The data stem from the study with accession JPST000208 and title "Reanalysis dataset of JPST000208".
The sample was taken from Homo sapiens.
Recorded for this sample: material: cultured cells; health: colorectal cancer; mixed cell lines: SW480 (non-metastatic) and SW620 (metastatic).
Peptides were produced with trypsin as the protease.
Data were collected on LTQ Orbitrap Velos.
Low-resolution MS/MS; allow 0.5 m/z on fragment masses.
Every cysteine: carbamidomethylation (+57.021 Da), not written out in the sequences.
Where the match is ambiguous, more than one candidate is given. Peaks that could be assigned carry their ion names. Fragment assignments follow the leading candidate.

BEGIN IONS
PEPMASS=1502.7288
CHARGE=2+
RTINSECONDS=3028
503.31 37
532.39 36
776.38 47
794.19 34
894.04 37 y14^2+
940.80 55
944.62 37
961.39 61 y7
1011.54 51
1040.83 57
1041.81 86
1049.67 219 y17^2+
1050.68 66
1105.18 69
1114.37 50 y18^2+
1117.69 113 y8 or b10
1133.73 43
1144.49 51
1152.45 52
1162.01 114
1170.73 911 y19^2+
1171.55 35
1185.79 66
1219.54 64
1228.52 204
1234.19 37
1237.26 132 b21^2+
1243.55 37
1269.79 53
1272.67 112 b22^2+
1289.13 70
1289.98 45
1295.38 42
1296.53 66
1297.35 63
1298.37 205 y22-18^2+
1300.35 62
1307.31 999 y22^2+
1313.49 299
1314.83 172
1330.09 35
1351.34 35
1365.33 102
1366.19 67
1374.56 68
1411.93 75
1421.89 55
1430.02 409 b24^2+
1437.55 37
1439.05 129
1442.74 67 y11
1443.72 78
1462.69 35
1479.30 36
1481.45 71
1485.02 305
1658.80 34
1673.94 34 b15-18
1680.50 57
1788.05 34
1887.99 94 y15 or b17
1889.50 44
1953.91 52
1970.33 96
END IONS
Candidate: YIDSADLEPITSQEEPVRYHEAWQK 0.99
Modified residues: none
Chemical formula: C134H198N34O45
Calculated mass: 3003.4250 Da
Error: +6.0 ppm
Share of listed intensity explained: 49%
Bonds covered: 10 of 24